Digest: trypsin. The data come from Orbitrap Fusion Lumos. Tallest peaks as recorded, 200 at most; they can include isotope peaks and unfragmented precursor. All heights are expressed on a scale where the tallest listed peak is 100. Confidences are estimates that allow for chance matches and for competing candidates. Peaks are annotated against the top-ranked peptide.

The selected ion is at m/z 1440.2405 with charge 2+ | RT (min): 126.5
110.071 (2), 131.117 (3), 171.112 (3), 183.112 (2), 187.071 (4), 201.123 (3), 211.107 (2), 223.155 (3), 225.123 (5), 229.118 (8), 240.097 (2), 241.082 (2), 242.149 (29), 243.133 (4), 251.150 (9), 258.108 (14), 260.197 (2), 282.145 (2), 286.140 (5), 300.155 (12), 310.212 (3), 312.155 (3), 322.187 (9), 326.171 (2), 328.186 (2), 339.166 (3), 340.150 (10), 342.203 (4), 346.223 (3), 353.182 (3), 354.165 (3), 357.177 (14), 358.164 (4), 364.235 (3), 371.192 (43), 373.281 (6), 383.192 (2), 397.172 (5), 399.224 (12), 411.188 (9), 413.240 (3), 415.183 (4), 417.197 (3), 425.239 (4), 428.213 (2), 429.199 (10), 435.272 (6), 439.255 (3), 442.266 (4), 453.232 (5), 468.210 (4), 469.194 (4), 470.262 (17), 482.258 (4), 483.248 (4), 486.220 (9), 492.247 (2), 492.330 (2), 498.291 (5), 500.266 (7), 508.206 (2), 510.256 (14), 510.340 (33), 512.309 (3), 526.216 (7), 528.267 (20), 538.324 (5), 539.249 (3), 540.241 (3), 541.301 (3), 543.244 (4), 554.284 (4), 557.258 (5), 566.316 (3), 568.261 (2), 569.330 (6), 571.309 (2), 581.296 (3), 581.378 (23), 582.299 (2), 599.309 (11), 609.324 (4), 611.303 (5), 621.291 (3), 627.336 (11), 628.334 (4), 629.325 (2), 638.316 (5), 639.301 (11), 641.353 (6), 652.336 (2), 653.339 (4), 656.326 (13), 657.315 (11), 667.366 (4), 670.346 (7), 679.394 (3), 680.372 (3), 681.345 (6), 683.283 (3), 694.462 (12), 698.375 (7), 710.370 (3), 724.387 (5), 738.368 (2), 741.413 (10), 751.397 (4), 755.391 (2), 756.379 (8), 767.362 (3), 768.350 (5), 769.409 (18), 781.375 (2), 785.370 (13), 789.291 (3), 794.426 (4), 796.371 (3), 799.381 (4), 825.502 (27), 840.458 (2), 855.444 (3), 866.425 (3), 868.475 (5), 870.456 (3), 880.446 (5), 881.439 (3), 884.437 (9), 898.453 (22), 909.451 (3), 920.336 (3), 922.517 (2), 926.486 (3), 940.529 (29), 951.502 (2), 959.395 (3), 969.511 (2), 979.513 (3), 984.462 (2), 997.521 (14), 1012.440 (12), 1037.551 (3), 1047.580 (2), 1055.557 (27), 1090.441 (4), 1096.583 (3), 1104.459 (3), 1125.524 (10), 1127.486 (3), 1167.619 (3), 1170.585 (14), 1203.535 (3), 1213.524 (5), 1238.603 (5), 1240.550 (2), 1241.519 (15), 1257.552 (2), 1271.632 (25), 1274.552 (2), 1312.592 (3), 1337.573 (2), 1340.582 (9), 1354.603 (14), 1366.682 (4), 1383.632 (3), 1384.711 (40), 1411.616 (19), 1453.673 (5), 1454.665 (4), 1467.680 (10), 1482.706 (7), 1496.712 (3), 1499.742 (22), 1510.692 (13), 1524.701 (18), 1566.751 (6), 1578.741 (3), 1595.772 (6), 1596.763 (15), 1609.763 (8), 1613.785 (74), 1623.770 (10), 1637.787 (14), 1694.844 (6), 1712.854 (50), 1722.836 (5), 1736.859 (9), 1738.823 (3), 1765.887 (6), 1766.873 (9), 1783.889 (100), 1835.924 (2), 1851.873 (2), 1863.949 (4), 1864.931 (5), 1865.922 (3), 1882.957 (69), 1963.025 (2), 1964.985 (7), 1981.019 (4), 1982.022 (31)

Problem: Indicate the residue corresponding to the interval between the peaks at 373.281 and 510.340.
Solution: Delta = 137.059; match: histidine (H) (residue mass 137.059).

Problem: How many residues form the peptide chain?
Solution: Peptide length = 26 residues.

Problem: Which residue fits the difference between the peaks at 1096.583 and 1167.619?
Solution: Taking the difference yields 71.036, in agreement with alanine (A), residue mass 71.037.

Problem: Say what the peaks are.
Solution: 1783.889 is y16, 1613.785 is y14, 1882.957 is y17, 1712.854 is y15, 371.192 is b3, 1384.711 is y12, 510.340 is y4, 1982.022 is y18, 242.149 is b2, 940.529 is y8, 1055.557 is y9, 825.502 is y7, 1271.632 is y11, 581.378 is y5, 898.453 is b8, 1499.742 is y13, 769.409 is b7, 470.262 is b4, 1596.763 is y14-NH3, 997.521 is b9, 258.108 is QE internal, 1170.585 is y10, 357.177 is QEV internal, 656.326 is b6, 694.462 is y6, 399.224 is VEGL internal, 300.155 is EGL internal, 599.309 is b5, 639.301 is b6-NH3, 340.150 is EVE-H2O internal, 741.413 is a7, 429.199 is EGLE internal, 486.220 is QEVE internal, 322.187 is LAH internal, 251.150 is HL internal, 1766.873 is y16-NH3, 229.118 is EV internal, 1482.706 is y13-NH3, 1964.985 is y18-NH3, 1595.772 is y14-H2O, 373.281 is y3, 1765.887 is y16-H2O, 1694.844 is y15-H2O, 435.272 is LAHL internal, 286.140 is VEG internal, 225.123 is b2-NH3, 638.316 is b6-H2O, 880.446 is b8-H2O, 453.232 is b4-NH3, 751.397 is b7-H2O, 442.266 is a4, 358.164 is EVE internal, 415.183 is EVEG internal, 243.133 is LE internal, 187.071 is EG internal, 628.334 is a6, 342.203 is LEV internal, 339.166 is QEV-H2O internal, 364.235 is HLL internal, 870.456 is a8, 581.296 is b5-H2O, 201.123 is EV-CO internal, 171.112 is GL internal, 223.155 is HL-CO internal, 979.513 is b9-H2O, 1167.619 is b11, 1096.583 is b10, 353.182 is b3-H2O, 354.165 is b3-NH3, 1037.551 is y9-H2O, 211.107 is EV-H2O internal, 922.517 is y8-H2O, 328.186 is EVV internal, 582.299 is b5-H2O isotope, 282.145 is EGL-H2O internal, 260.197 is y2, 571.309 is a5, 492.330 is y4-H2O, 240.097 is QE-H2O internal, 110.071 is imm(H)

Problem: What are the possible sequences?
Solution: IQEVEGLEVVAVNDLTDDDMLAHLLK - secure, 99%

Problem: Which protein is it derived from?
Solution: Glyceraldehyde-3-phosphate dehydrogenase (gapA, P0A038), residues 21 to 46 (shared; other genes: 6).

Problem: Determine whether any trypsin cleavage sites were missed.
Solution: No site was missed.

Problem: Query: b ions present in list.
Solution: b2, b3, b4, b5, b6, b7, b8, b9, b10 and b11.

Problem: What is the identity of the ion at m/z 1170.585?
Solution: m/z 1170.585, ion y10, the last 10 residues (DDDMLAHLLK), charge 1+.